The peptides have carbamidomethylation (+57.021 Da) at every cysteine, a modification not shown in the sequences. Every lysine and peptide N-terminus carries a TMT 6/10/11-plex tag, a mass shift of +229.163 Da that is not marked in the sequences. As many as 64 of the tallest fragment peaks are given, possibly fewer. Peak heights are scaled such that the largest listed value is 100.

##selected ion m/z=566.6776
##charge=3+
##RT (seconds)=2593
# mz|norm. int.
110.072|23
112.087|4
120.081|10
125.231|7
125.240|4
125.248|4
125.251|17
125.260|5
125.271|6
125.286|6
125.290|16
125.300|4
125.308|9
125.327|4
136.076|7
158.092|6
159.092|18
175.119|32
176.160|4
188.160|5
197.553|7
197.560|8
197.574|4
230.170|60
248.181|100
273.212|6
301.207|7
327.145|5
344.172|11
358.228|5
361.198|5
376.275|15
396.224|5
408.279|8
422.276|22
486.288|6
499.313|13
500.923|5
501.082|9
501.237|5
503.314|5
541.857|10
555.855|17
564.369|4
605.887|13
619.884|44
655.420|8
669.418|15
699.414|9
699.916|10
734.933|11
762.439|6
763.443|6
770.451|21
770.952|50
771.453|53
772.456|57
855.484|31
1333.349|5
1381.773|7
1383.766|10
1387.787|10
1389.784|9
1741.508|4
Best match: AGQKPGLQVWR
Assignment confidence: 0.99
Mods: only the fixed ones; Calculated mass: 1697.0143 Da; Explained intensity: 36%; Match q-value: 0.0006; Organism: Gadus morhua; Measured neutral mass: 1697.011 Da; Order taken from the database: P5-G6
Peak annotations: 112.087 imm(R-NH3), 158.092 y1-NH3, 159.092 imm(W), 175.119 y1, 230.170 intact tag, 273.212 a1, 301.207 b1, 344.172 y2-NH3, 358.228 b2, 361.198 y2, 396.224 internal PGLQ, 422.276 b4(2+), 486.288 b3, 499.313 b6(2+), 555.855 b7(2+), 619.884 b8(2+), 669.418 b9(2+), 699.414 y10(2+), 699.916 y10(2+) 13C, 855.484 y7

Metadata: Sample organism: Gadus morhua. Proteins were cut into peptides with trypsin. Acquired on Q Exactive with HCD.